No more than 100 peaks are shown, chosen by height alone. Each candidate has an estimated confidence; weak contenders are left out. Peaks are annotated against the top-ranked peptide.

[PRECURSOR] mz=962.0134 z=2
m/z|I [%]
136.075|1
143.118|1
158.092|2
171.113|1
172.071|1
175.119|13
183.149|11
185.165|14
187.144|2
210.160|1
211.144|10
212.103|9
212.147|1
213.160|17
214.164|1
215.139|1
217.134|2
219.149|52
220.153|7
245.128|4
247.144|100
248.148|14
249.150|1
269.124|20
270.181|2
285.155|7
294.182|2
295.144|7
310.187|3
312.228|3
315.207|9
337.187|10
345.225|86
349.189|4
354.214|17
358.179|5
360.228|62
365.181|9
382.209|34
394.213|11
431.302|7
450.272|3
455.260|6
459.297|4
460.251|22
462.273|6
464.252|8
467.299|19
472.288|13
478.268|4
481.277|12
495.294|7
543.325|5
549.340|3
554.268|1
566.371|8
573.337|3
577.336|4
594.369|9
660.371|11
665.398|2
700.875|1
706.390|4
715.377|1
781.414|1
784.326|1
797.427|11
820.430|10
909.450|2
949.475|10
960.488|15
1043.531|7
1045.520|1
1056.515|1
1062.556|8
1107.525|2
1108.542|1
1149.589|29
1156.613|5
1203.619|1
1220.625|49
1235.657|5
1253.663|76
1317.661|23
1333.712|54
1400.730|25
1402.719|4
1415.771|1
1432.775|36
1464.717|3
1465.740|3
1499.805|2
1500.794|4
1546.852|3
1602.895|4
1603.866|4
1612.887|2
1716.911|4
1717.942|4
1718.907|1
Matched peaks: y1 +R = 175.119 | y3 +GI = 345.225 | y4 +N[Deamidated] = 460.251 | y5 +L = 573.337 | y6 +S = 660.371 | y7 +H = 797.427 | y9 +M[Oxidation]Y = 1107.525 | y9^2+ = 554.268 | y11 +PL = 1317.661 | b2 +FV = 247.144 | b3 +L = 360.228 | b4 +V = 459.297 | y1-17 = 158.092 | y9-64 = 1043.531 | y10-64 = 1156.613 | y11-64 = 1253.663 | y12-64 = 1400.730 | y13-64 = 1499.805 | y14-64 = 1612.887 | a2 = 219.149 | a4 = 431.302 | internal GI-28 = 143.118 | internal GI = 171.113 | internal PL-28 = 183.149 | internal VL-28 = 185.165 | internal PL = 211.144 | internal VL = 213.160 | internal FP-28 = 217.134 | internal FP = 245.128 | internal VLV = 312.228 | internal PLM[Oxidation] = 358.179 | imm Y = 136.075 | internal PL 13C = 212.147 | internal VL 13C = 214.164 | a2 13C = 220.153 | b2 13C = 248.148 | b2 13C2 = 249.150
Match: FVLVFPLM[Oxidation]YHSLN[Deamidated]GIR
Probability: 0.99
Modifications: oxidation on M8 and deamidation on N13
Formula: C92H139N21O22S
Calculated monoisotopic mass: 1922.0124 Da
Error: -0.1 ppm
Matched intensity: 54%
Protein's organism: Mus musculus
Precursor neutral mass: 1922.012 Da

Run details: Sample origin: Mus musculus. Sample details: material: heart mitochondria; extract: digitonin, BN-PAGE gel slices. Cleaved with trypsin. The mass spectrometer was Q Exactive. Fragment m/z values are singly charged equivalents where a charge could be assigned, and as recorded otherwise.